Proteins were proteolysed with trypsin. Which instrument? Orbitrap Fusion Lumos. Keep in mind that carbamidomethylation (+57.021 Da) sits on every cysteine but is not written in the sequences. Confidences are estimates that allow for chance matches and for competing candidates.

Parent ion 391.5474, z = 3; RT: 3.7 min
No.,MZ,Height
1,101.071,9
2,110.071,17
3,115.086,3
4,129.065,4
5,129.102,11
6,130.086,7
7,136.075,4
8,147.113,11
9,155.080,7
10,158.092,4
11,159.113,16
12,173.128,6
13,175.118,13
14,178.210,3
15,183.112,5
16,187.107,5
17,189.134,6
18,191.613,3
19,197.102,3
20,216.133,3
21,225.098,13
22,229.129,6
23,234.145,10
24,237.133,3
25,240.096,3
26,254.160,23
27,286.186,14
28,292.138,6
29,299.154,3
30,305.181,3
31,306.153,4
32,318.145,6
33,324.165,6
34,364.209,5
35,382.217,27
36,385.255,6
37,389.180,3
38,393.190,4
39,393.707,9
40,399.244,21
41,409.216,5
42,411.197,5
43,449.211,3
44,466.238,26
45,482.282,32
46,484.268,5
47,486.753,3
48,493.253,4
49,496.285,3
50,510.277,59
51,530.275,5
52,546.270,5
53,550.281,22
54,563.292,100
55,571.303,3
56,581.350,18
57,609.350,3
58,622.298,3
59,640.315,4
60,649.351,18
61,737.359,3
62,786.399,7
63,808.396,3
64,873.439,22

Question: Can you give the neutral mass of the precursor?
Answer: 1171.620 Da, the result of (m/z minus 1.00728) times 3.

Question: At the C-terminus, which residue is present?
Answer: Lysine, i.e. K.

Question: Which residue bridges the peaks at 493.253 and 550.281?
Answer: Observed difference: 57.028. Matching residue: glycine (G). Residue mass: 57.021.

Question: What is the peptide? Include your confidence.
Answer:
* ISVSHVGSTASK - 0.99

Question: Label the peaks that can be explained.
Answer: Imm-H at 110.071, y1-H2O at 129.102, y1-NH3 at 130.086, y1 at 147.113, a2 at 173.128, b2-H2O at 183.112, y2-H2O at 216.133, y2 at 234.145, y3 at 305.181, internal VSH-H2O at 306.153, internal VSH at 324.165, y8++ at 393.707, internal SVSH at 411.197, y10++ at 486.753, y5 at 493.253, y11++ at 530.275, y6 at 550.281, y7 at 649.351, y8 at 786.399, y9 at 873.439

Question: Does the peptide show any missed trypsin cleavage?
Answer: None were missed.